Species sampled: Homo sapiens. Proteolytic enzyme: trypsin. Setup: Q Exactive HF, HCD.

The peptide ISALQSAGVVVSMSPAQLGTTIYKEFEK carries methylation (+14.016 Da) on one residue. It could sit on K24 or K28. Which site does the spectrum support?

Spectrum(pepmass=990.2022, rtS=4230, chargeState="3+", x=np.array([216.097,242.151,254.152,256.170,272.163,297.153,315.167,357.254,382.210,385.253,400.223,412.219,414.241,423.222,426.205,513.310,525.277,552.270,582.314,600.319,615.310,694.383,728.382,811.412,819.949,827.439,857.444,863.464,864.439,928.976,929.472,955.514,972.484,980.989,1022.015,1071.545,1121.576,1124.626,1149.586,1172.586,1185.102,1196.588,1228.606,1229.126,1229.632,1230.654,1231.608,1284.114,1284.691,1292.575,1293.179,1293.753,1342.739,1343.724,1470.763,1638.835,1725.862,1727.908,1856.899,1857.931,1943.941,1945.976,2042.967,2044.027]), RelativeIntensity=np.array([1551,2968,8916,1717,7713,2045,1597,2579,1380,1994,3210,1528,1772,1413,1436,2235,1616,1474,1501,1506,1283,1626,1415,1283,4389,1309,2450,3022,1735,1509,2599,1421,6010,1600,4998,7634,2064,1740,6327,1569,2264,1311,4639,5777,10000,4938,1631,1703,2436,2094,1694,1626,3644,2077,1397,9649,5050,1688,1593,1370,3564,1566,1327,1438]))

Ion(s) y3 at 423.222 and y4 at 552.270: match for K24, no match for K28. It sits on K24: ISALQSAGVVVSMSPAQLGTTIYK[+14.0157]EFEK.

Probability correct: 0.85
Fragment matches:
y10	1229.632
b3-H2O	254.152
b3	272.163
y19(2+)	1071.545
y21(2+)	1149.586
y17(2+)	972.484
y18(2+)	1022.015
y14(2+)	819.949
y11	1342.739
y17	1943.941
y15(2+)	863.464
internal-LQ	242.151
y16(2+) 13C	929.472
y6	857.444
y22(2+)	1185.102
b5	513.310
internal-PAQ	297.153
y5	694.383
internal-SAGV	315.167
internal-QS	216.097
y16(2+)	928.976
b6-H2O	582.314
y4	552.270
b8	728.382
y3	423.222
y12	1470.763
y14-NH3(2+)	811.412